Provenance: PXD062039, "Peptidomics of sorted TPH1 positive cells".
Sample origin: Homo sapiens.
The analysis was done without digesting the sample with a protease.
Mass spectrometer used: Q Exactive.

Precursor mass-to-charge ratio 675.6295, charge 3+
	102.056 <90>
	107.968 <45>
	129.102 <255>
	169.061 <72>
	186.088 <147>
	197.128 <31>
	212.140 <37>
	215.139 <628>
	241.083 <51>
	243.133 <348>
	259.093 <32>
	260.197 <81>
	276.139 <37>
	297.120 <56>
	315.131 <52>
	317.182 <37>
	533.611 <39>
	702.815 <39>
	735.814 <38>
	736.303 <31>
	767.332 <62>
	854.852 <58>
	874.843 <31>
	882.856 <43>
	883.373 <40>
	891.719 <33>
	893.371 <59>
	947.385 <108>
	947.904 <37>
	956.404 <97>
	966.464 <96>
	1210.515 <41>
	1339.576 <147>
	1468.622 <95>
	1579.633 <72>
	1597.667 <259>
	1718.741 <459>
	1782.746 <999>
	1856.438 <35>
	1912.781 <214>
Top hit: LEGQEEEEDNRDSSM(ox)KL (very strong)
Modifications: oxidation on M15 | Precursor error: +1.3 ppm | Intensity explained: 77% | Backbone bonds with an ion: 8 of 16 | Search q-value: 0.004 | Protein match: Chromogranin-A (CHGA, P10645) | Residues: 358-374 | Organism: Homo sapiens | Measured neutral mass: 2023.867 Da | Order taken from the database: G3-Q4, E7-D9, N10-M15
Fragment ions:
- 260.197: y2
- 966.464: y8
- 1339.576: y11
- 1468.622: y12
- 1597.667: y13
- 1782.746: y15
- 956.404: y16++
- 243.133: b2
- 947.385: b16++
- 1579.633: y13-H2O
- 854.852: y14-NH3++
- 1718.741: y15-CH4SO
- 883.373: y15-NH3++
- 215.139: a2
- 186.088: int(GQ)
- 241.083: int(EE-H2O)
- 259.093: int(EE)
- 276.139: int(M(ox)K)
- 297.120: int(EGQ-H2O)
- 315.131: int(EGQ)
- 102.056: Imm-E